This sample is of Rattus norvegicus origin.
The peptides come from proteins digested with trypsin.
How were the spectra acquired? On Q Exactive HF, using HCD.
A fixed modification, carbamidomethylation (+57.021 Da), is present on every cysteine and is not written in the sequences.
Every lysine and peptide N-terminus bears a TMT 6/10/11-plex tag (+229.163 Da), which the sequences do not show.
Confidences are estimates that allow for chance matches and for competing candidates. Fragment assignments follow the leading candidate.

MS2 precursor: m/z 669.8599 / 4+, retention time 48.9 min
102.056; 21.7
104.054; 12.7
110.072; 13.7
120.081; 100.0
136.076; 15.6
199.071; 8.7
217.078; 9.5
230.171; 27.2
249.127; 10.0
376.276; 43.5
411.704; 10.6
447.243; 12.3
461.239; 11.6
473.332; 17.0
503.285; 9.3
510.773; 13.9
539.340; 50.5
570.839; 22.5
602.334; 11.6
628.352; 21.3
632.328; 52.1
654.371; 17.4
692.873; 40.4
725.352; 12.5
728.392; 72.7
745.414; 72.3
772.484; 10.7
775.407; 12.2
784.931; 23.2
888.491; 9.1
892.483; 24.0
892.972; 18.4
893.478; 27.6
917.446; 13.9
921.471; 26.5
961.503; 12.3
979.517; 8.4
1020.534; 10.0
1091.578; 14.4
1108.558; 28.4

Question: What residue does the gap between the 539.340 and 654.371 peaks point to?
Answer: Observed 115.031, residue mass 115.027, matched to asparagine (N) with deamidation.

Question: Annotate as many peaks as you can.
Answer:
376.276 y1+
539.340 y2+
654.371 y3+
570.839 y5++
628.352 y6++
692.873 y7++
728.392 y8++
784.931 y9++
892.972 y11++
503.285 b2+
632.328 b3+
745.414 b4+
892.483 b5+
979.517 b6+
1108.558 b7+
961.503 b6-H2O+
602.334 int EDK
102.056 imm E
120.081 imm F
136.076 imm Y
230.171 intact tag
893.478 y11++ 13C

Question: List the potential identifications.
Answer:
- CLELFSELAEDKEN[Deamidated]YK: very strong, 99%